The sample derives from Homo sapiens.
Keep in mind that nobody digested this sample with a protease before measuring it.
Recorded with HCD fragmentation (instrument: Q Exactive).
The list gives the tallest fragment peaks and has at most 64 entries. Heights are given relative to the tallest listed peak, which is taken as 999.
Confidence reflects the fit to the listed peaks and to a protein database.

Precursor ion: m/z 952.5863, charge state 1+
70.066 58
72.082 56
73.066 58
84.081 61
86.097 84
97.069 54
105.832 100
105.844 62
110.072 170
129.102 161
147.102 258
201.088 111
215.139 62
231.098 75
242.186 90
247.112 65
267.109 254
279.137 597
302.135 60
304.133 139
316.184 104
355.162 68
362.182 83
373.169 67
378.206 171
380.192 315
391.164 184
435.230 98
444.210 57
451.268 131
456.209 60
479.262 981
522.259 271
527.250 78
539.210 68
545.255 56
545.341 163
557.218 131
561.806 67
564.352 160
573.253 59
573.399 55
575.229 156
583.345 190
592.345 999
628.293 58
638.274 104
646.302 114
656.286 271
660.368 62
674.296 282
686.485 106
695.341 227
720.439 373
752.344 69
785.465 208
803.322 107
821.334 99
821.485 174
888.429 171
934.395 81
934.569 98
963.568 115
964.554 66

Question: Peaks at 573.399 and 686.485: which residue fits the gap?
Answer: Spacing 113.086 -> leucine or isoleucine (L/I), residue mass 113.084.

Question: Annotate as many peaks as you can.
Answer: 573.399 is y5 | 686.485 is y6 +L | 267.109 is b2 +HE | 380.192 is b3 +L | 479.262 is b4 +V | 592.345 is b5 +I | 720.439 is b6 +K | 821.485 is b7 +T | 215.139 is y2-H2O | 451.268 is a4 | 564.352 is a5 | 934.569 is precursor-H2O | 72.082 is V immonium | 84.081 is K-NH3 immonium | 86.097 is L/I immonium | 110.072 is H immonium

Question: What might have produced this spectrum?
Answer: {"HELVIKTL": "secure"}
Looks chimeric with: AETESGVM[+15.9949]L, charge 1, m/z 952.43; its peaks: 201.088 is b2 | 279.137 is y2 | 302.135 is b3 | 378.206 is y3 | 435.230 is y4 | 522.259 is y5 | 575.229 is b6 | 674.296 is b7 | 752.344 is y7 | 821.334 is b8